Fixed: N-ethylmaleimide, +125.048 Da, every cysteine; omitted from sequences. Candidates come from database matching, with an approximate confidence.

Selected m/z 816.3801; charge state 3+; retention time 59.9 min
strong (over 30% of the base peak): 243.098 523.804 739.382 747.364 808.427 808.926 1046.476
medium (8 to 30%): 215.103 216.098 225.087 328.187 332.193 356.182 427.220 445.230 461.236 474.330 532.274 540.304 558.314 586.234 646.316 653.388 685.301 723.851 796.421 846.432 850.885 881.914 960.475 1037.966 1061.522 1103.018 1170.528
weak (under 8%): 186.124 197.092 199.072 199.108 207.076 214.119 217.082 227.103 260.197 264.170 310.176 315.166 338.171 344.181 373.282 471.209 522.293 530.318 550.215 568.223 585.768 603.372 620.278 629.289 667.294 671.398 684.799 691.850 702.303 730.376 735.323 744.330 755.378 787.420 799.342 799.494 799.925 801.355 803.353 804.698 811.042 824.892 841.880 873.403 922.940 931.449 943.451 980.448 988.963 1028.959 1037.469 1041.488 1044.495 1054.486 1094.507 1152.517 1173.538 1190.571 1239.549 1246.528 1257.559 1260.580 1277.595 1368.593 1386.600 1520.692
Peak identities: 186.124 -> internal VN-CO | 199.072 -> internal ES-H2O | 214.119 -> internal VN | 215.103 -> a2+ | 216.098 -> internal TN | 217.082 -> internal ES | 225.087 -> b2-H2O+ | 243.098 -> b2+ | 315.166 -> y4-NH3+ | 328.187 -> a3+ | 332.193 -> y4+ | 338.171 -> b3-H2O+ | 356.182 -> b3+ | 461.236 -> y5+ | 471.209 -> b4+ | 532.274 -> y6+ | 568.223 -> b5-H2O+ | 585.768 -> b10++ | 586.234 -> b5+ | 620.278 -> b11-H2O++ | 629.289 -> b11++ | 646.316 -> y7+ | 667.294 -> b6-H2O+ | 684.799 -> b12-H2O++ | 685.301 -> b6+ | 735.323 -> b13-H2O++ | 744.330 -> b13++ | 747.364 -> y8+ | 799.342 -> b7+ | 801.355 -> b14++ | 824.892 -> y16++ | 841.880 -> b15-H2O++ | 846.432 -> y9+ | 850.885 -> b15++ | 873.403 -> y17-NH3++ | 881.914 -> y17++ | 922.940 -> y18-NH3++ | 931.449 -> y18++ | 943.451 -> y10-NH3+ | 960.475 -> y10+ | 980.448 -> y19-NH3++ | 988.963 -> y19++ | 1037.469 -> y20-H2O++ | 1037.966 -> y20-NH3++ | 1041.488 -> b9+ | 1044.495 -> y11-NH3+ | 1046.476 -> y20++ | 1061.522 -> y11+ | 1094.507 -> y21-NH3++ | 1103.018 -> y21++ | 1152.517 -> b10-H2O+ | 1170.528 -> b10+ | 1173.538 -> y12-NH3+ | 1190.571 -> y12+ | 1239.549 -> b11-H2O+ | 1257.559 -> b11+ | 1260.580 -> y13-NH3+ | 1277.595 -> y13+ | 1368.593 -> b12-H2O+ | 1386.600 -> b12+ | 1520.692 -> y15+
Best hit: [Acetyl]-EAIDDVNKNESETNVTNAEGGAK
Match probability: 0.60
Measured neutral mass: 2446.118 Da

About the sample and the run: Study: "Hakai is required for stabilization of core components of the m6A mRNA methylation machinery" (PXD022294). The sample was obtained from Drosophila melanogaster. Conditions of this sample: strain: S2R+; material: cells; silac mix: Hakai knockdown (heavy) vs lacZ control knockdown (light), forward. Digestion was done with trypsin. Which instrument and fragmentation? Q Exactive Plus and HCD.